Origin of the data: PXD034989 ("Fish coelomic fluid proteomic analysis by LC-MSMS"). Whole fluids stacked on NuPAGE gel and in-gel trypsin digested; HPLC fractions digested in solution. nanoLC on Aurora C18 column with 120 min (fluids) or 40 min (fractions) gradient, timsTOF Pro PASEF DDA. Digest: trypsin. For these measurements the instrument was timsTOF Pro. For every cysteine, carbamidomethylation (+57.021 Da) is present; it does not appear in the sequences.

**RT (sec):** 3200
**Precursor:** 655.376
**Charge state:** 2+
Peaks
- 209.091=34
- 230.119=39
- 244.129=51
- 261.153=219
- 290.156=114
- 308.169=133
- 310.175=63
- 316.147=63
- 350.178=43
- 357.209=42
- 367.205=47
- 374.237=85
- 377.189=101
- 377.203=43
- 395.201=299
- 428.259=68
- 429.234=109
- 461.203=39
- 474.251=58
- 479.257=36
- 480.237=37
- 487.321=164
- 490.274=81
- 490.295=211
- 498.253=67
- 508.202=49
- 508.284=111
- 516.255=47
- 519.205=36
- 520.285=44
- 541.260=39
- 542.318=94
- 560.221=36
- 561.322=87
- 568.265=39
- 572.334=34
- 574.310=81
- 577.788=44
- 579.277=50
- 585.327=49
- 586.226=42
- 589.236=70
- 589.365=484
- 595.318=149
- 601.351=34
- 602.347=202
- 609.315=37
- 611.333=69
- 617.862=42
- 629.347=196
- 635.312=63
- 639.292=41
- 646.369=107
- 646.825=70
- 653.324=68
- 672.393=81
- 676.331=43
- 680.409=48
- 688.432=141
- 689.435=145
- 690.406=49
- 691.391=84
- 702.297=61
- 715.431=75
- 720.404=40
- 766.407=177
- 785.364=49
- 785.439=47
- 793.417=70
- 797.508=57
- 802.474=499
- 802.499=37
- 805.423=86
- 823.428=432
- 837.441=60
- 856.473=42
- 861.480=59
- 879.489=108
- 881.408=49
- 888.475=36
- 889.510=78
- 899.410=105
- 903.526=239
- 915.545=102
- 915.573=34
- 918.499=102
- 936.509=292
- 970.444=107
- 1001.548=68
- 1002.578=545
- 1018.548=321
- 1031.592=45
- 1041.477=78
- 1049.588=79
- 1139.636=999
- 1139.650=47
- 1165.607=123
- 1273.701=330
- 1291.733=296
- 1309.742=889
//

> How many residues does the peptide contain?
Residue count: 12.

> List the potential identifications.
GIHSISIDLINK - 0.99

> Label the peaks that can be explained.
ion	m/z
y10	1139.636
prec	1309.742
y9	1002.578
b8	823.428
b4	395.201
b9	936.509
y2	261.153
y5	602.347
y4	487.321
b6	595.318
b3	308.169
b3-H2O	290.156
b5	508.284
ISID internal	429.234
prec-H2O²⁺	646.369
b9-H2O	918.499
y8	915.545
b4-H2O	377.189
b8-H2O	805.423
y3	374.237
b5-H2O	490.274
b10	1049.588
y6	715.431
SID internal	316.147
y2-NH3	244.129
y5-NH3	585.327
y7-NH3	785.439
a4	367.205
b10-H2O	1031.592
y3-NH3	357.209
y11-H2O²⁺	617.862
Looks chimeric with: GSFDTNVVTLTR (2+, m/z 655.34): y4 490.295, b5 508.202, y5 589.365, y6 688.432, y7 802.474, y8 903.526, y9 1018.548, y10 1165.607